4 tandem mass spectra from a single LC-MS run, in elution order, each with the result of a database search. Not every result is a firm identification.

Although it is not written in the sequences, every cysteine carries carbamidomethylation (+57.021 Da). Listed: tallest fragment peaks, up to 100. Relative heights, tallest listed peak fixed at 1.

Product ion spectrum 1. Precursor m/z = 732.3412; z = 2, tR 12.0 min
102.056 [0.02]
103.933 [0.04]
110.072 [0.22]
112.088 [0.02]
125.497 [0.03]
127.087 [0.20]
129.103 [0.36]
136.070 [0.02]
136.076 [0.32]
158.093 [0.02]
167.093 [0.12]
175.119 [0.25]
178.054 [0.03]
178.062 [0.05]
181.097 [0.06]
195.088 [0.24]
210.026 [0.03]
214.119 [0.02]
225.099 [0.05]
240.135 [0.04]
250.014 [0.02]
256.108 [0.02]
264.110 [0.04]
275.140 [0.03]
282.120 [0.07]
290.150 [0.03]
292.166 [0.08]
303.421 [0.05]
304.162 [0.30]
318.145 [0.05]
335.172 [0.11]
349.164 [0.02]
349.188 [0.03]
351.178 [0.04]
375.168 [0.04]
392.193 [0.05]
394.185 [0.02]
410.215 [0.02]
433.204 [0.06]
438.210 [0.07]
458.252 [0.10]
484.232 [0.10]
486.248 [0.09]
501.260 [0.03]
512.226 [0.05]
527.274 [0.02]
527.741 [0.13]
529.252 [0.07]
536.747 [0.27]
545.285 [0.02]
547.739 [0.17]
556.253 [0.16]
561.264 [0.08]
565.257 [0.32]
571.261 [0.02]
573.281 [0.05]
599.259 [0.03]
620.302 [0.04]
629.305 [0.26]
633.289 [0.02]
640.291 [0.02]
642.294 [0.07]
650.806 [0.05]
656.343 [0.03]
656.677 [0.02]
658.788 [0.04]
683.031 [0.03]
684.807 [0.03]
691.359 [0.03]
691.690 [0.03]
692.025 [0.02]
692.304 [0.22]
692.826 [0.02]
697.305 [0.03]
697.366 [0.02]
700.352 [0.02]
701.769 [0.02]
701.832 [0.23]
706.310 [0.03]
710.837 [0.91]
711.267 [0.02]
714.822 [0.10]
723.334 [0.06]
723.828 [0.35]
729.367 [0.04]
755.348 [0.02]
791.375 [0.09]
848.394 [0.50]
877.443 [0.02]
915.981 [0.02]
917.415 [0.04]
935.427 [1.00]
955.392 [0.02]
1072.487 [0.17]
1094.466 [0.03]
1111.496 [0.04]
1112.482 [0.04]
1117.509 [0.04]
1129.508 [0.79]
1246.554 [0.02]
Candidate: YK[Carbamyl]GHSGVMQEER
Estimated confidence: 0.80
Next best: [Carbamyl]-YKGHSGVMQEER 0.05
These differ only in where the modification sits.
Marked peaks (top candidate): immonium E at 102.056; immonium H at 110.072; immonium R-NH3 at 112.088; immonium Y at 136.076; y1-NH3 at 158.093; internal GH-CO at 167.093; y1 at 175.119; internal GH at 195.088; internal HS at 225.099; internal GHS-H2O at 264.110; internal GHS at 282.120; y2 at 304.162; b2-NH3 at 318.145; b2 at 335.172; b3-NH3 at 375.168; b3 at 392.193; y3 at 433.204; a4 at 501.260; b4-NH3 at 512.226; y9-H2O++ at 527.741; b4 at 529.252; y9++ at 536.747; y10-H2O++ at 556.253; y4 at 561.264; y10++ at 565.257; b5-NH3 at 599.259; y11-NH3++ at 642.294; y11++ at 650.806; y5 at 692.304; precursor-H2O++ at 723.334; precursor-NH3++ at 723.828; b7-NH3 at 755.348; y6 at 791.375; y7 at 848.394; y8-H2O at 917.415; y8 at 935.427; y9 at 1072.487; y10-H2O at 1111.496; y10-NH3 at 1112.482; y10 at 1129.508

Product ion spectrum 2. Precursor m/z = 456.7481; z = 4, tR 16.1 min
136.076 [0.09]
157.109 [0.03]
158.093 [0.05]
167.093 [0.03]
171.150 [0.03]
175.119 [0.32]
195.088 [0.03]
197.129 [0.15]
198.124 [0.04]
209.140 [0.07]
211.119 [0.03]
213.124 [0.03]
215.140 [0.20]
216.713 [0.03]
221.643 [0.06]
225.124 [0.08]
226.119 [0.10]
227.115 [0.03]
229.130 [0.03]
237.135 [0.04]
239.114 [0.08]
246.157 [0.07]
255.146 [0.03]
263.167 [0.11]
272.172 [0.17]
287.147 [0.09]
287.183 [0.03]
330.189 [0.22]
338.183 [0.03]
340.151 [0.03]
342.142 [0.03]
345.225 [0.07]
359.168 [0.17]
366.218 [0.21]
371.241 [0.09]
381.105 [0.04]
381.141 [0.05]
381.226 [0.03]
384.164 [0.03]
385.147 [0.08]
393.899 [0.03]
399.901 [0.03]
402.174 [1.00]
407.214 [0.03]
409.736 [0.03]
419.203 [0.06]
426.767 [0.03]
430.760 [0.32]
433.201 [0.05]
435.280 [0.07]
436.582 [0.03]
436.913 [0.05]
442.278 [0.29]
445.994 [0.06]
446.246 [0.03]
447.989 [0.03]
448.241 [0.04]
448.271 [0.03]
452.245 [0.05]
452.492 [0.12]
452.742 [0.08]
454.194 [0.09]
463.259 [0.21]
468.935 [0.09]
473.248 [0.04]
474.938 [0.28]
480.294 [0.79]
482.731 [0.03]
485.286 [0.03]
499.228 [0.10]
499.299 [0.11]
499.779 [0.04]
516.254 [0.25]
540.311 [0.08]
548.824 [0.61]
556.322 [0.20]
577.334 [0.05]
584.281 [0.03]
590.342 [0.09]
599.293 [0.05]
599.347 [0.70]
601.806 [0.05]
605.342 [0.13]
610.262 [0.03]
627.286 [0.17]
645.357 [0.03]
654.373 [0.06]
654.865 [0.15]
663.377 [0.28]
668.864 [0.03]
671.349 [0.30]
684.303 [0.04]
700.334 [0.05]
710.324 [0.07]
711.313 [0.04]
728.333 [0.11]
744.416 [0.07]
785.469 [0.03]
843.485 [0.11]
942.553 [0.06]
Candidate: [Carbamyl]-SRDPQTHVVRYPVAR
Estimated confidence: 0.85
Monoisotopic mass: 1822.9551 Da
Marked peaks: immonium Y at 136.076; y1-H2O at 157.109; y1-NH3 at 158.093; y1 at 175.119; internal PV at 197.129; internal PQ-CO at 198.124; internal HV-CO at 209.140; internal TH-CO at 211.119; y4++ at 221.643; internal PQ at 226.119; y2-NH3 at 229.130; internal HV at 237.135; internal TH at 239.114; y2 at 246.157; b2 at 287.147; internal THV at 338.183; y3 at 345.225; y9+++ at 366.218; y6++ at 381.226; b3-H2O at 384.164; b3-NH3 at 385.147; y10+++ at 399.901; b3 at 402.174; b10+++ at 407.214; y7++ at 430.760; b7++ at 433.201; y4 at 442.278; precursor-H2O++++ at 452.245; precursor-NH3++++ at 452.492; precursor-NH3++++ isotope at 452.742; y12+++ at 474.938; y8++ at 480.294; b8++ at 482.731; b4 at 499.228; y9-NH3++ at 540.311; y9++ at 548.824; y10-H2O++ at 590.342; a5 at 599.293; y10++ at 599.347; b10-NH3++ at 601.806; y5 at 605.342; b5-NH3 at 610.262; b5 at 627.286; y11-H2O++ at 654.373; y11-NH3++ at 654.865; y11++ at 663.377; a6 at 700.334; b6-H2O at 710.324; b6-NH3 at 711.313; b6 at 728.333; y6-NH3 at 744.416; y7-NH3 at 843.485; y8-NH3 at 942.553

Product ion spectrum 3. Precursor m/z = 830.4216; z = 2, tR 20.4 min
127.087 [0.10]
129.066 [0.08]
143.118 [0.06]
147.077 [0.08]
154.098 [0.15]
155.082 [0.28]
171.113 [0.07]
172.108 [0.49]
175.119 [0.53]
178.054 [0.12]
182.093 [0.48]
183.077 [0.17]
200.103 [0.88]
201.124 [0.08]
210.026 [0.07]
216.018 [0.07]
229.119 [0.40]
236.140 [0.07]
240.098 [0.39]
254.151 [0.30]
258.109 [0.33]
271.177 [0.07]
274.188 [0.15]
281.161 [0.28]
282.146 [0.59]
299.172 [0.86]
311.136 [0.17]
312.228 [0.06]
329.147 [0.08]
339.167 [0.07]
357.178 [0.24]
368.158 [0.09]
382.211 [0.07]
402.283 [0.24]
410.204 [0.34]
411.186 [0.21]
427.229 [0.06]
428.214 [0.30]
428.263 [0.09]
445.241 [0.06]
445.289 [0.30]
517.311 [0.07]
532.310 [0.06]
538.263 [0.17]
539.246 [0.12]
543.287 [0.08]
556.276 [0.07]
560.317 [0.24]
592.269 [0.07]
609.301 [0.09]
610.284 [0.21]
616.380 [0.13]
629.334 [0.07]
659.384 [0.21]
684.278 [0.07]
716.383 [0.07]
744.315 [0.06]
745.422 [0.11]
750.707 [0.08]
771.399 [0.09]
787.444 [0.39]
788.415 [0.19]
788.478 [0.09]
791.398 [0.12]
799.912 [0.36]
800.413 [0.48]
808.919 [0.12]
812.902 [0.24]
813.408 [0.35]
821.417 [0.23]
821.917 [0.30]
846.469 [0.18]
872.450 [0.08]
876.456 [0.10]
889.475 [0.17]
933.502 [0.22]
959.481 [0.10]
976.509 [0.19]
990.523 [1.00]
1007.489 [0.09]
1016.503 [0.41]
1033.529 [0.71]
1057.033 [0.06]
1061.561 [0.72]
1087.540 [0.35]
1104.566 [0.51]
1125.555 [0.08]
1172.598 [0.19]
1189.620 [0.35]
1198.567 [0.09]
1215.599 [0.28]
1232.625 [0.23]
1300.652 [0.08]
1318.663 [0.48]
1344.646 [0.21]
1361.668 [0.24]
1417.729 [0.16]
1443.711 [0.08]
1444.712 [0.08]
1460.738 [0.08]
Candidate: QAVEQAGSTEVDK[Carbamyl]VR
Estimated confidence: 0.90
Monoisotopic mass: 1658.8224 Da
Marked peaks: internal AG at 129.066; internal AV-CO at 143.118; internal AV at 171.113; a2 at 172.108; y1 at 175.119; b2-H2O at 182.093; b2-NH3 at 183.077; b2 at 200.103; internal VE-CO at 201.124; internal VE at 229.119; internal EQ-H2O at 240.098; internal EQ at 258.109; a3 at 271.177; y2 at 274.188; b3-H2O at 281.161; b3-NH3 at 282.146; b3 at 299.172; internal EQA-H2O at 311.136; internal EQA at 329.147; internal VEQ-H2O at 339.167; internal VEQ at 357.178; b4-H2O at 410.204; b4-NH3 at 411.186; b4 at 428.214; y3-NH3 at 428.263; y7++ at 445.241; y3 at 445.289; b5-H2O at 538.263; b5-NH3 at 539.246; y4-NH3 at 543.287; b5 at 556.276; y4 at 560.317; b6-H2O at 609.301; b6-NH3 at 610.284; y5 at 659.384; y6-NH3 at 771.399; precursor-H2O++ at 821.417; precursor-H2O++ isotope at 821.917; y7-NH3 at 872.450; y7 at 889.475; y8-NH3 at 959.481; y8 at 976.509; y9-NH3 at 1016.503; y9 at 1033.529; y10-NH3 at 1087.540; y10 at 1104.566; y11-NH3 at 1215.599; y11 at 1232.625; y12-NH3 at 1344.646; y12 at 1361.668; y13-NH3 at 1443.711; y13-NH3 isotope at 1444.712; y13 at 1460.738

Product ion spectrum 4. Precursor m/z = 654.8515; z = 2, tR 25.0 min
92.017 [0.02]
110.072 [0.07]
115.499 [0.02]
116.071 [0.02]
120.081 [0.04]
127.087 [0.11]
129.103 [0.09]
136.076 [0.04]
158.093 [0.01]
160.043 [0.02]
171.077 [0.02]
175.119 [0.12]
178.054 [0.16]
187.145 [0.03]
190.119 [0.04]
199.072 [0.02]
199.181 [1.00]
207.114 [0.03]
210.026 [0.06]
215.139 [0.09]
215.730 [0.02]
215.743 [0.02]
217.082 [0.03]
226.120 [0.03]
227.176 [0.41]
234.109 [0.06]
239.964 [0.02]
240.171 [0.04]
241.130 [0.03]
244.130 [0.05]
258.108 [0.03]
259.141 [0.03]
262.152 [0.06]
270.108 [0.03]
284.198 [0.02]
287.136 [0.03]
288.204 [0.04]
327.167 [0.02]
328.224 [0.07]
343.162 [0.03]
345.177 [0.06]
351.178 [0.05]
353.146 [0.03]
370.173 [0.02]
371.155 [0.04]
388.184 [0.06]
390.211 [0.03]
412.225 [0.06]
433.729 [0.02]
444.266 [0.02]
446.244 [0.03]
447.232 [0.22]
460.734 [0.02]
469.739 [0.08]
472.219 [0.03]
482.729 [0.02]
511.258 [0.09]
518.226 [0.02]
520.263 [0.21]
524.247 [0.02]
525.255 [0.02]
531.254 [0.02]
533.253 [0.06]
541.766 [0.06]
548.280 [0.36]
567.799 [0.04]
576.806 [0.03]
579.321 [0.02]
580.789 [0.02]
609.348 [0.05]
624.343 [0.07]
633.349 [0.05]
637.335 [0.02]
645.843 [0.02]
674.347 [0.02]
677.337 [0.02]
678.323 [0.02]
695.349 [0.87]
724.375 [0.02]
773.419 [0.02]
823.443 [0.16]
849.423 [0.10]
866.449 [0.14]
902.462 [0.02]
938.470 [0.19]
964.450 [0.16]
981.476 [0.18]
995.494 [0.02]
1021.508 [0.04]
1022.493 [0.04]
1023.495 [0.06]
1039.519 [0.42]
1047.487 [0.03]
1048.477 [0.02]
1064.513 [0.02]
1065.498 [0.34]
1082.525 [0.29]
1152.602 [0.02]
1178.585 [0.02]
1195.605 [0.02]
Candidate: IITDK[Carbamyl]FTGQSR
Estimated confidence: 0.90
Monoisotopic mass: 1307.6834 Da
Marked peaks: immonium F at 120.081; y1-NH3 at 158.093; y1 at 175.119; internal IT-CO at 187.145; internal TD-H2O at 199.072; a2 at 199.181; internal IT at 215.139; internal TD at 217.082; b2 at 227.176; internal DK[Carbamyl]-CO at 259.141; y2 at 262.152; internal DK[Carbamyl] at 287.136; b3 at 328.224; internal TDK[Carbamyl]-H2O at 370.173; internal TDK[Carbamyl] at 388.184; y3 at 390.211; y7++ at 433.729; y4 at 447.232; y8-NH3++ at 482.729; y5-NH3 at 531.254; y9-NH3++ at 533.253; y9++ at 541.766; y5 at 548.280; b10++ at 567.799; precursor-H2O++ at 645.843; y6-H2O at 677.337; y6-NH3 at 678.323; y6 at 695.349; y7-NH3 at 849.423; y7 at 866.449; b8-NH3 at 902.462; y8-NH3 at 964.450; y8 at 981.476; y9-H2O at 1064.513; y9-NH3 at 1065.498; y9 at 1082.525; y10-NH3 at 1178.585; y10 at 1195.605

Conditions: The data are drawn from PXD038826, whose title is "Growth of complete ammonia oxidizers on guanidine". Taxon: Candidatus Nitrospira inopinata. Proteolysis: trypsin. Which instrument and fragmentation? Q Exactive HF and HCD.